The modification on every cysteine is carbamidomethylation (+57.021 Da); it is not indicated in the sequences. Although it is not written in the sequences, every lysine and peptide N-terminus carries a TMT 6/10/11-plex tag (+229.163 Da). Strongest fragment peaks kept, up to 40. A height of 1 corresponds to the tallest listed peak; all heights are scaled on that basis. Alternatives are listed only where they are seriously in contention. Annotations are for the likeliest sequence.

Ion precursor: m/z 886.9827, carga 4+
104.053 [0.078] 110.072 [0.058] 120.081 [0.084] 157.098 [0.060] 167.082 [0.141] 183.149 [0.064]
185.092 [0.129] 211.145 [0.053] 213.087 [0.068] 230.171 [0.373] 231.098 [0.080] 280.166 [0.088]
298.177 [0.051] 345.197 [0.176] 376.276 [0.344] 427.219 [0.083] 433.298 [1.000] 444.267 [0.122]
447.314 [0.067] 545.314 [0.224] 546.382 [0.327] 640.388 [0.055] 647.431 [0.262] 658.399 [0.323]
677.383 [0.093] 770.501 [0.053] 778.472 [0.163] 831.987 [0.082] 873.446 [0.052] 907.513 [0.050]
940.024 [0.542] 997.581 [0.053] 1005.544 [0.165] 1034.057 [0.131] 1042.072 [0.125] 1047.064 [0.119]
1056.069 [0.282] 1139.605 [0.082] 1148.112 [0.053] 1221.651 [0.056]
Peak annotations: 376.276 y1, 433.298 y2, 546.382 y3, 647.431 y4, 778.472 y5, 907.513 y6, 345.197 b1, 444.267 b2, 545.314 b3, 658.399 b4, 997.581 b7, 677.383 b10(2+), 831.987 b13(2+), 940.024 b15(2+), 1005.544 b16(2+), 1056.069 b17(2+), 1148.112 b19(2+), 640.388 b4-H2O, 1047.064 b17-H2O(2+), 1139.605 b19-NH3(2+), 157.098 int PS-CO, 167.082 int PS-H2O, 183.149 int LP-CO, 185.092 int PS, 211.145 int LP, 213.087 int ET-H2O, 231.098 int ET, 280.166 int PSL-H2O, 298.177 int PSL, 427.219 int PSLE, 104.053 Imm-M, 230.171 intact tag
Proposed sequence: DVTLPLEAERPLVTDMTPSLETEMTLGK, probability 0.99
PTMs: only the fixed ones
Calculated mass: 3543.8822 Da
Precursor mass error: +5.5 ppm
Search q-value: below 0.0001
Protein match: Microtubule-associated protein 4 (Map4, P27546)
Protein positions: 431-458
Precursor neutral mass: 3543.902 Da
Stretches of unproven order: P5-E7, A8-R10, P11-V13, T14-D15, P18-S19, L20-T22

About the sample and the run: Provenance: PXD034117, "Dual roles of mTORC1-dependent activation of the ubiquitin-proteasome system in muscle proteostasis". Sample: Mus musculus. Sample conditions: material: skeletal muscle. Protein digestion was performed with trypsin. Source instrument: Q Exactive HF.